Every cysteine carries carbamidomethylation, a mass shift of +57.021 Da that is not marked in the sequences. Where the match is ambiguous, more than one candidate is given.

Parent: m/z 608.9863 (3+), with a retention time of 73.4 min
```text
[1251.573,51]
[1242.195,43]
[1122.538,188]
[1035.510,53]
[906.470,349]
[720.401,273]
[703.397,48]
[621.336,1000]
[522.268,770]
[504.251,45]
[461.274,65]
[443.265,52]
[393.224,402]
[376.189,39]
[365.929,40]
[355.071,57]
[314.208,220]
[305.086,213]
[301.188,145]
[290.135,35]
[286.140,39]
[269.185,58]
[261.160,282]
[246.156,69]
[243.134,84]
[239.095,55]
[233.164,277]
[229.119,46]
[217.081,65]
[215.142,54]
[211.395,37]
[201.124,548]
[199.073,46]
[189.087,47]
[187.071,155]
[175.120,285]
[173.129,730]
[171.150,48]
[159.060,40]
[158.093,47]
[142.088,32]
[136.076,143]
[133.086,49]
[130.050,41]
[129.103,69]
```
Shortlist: {"SLLFLESEGEVVEFAR": "99%"}
Modifications: none
Calculated mass: 1823.9305 Da
Mass error: +3.6 ppm
Backbone bonds with an ion: 13 of 15
Protein: CSN8/PSMD8/EIF3K domain-containing protein (SMACR_03534, A0A8S9A2V4)
Location: 223-238
Protein's organism: Sordaria macrospora
Residues the ladder does not order: S1-L2, G9-E10
Fragment assignments: 175.120 y1 | 246.156 y2 | 393.224 y3 | 522.268 y4 | 621.336 y5 | 720.401 y6 | 906.470 y8 | 1035.510 y9 | 1122.538 y10 | 1251.573 y11 | 201.124 b2 | 314.208 b3 | 461.274 b4 | 703.397 b6 | 158.093 y1-NH3 | 504.251 y4-H2O | 443.265 b4-H2O | 173.129 a2 | 187.071 internal EG | 189.087 internal ES-CO | 199.073 internal ES-H2O | 217.081 internal ES | 229.119 internal EV | 233.164 internal LF-CO | 243.134 internal LE | 261.160 internal LF | 286.140 internal GEV | 376.189 internal VEF

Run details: Species sampled: Sordaria macrospora. The sample: genotype: wild type; medium: SWG medium. The proteins underwent trypsin digestion. Spectra were recorded on Q Exactive HF using HCD fragmentation.